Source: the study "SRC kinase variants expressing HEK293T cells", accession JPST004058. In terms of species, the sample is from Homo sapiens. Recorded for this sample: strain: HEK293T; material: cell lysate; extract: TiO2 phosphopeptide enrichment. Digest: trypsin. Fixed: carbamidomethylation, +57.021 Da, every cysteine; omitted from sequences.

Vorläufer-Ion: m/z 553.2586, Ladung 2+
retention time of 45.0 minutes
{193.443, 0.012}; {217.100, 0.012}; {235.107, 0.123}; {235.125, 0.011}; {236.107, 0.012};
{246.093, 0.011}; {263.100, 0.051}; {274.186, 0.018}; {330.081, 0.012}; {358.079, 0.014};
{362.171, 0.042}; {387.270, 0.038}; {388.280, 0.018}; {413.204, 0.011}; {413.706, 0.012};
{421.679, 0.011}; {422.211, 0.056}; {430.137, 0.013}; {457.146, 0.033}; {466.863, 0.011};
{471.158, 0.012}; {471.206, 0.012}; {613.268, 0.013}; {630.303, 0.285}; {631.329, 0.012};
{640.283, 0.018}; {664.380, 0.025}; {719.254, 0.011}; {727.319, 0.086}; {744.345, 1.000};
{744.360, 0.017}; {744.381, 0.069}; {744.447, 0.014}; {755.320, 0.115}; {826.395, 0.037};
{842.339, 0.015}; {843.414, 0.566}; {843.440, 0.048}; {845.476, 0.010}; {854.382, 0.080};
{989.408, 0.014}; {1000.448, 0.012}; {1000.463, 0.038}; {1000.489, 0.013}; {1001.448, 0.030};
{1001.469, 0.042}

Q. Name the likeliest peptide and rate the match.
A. DFVNY(+79.97)LVR
Probability correct: 0.99
Alternative assignments: nothing close

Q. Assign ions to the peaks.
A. a2 (235.107); b2 (263.100); y2 (274.186); internal NY(+79.97) (358.079); b3 (362.171); y3 (387.270); y6²⁺ (422.211); internal VNY(+79.97) (457.146); y4-NH3 (613.268); y4 (630.303); b5 (719.254); y5-NH3 (727.319); y5 (744.345); y6-NH3 (826.395); y6 (843.414)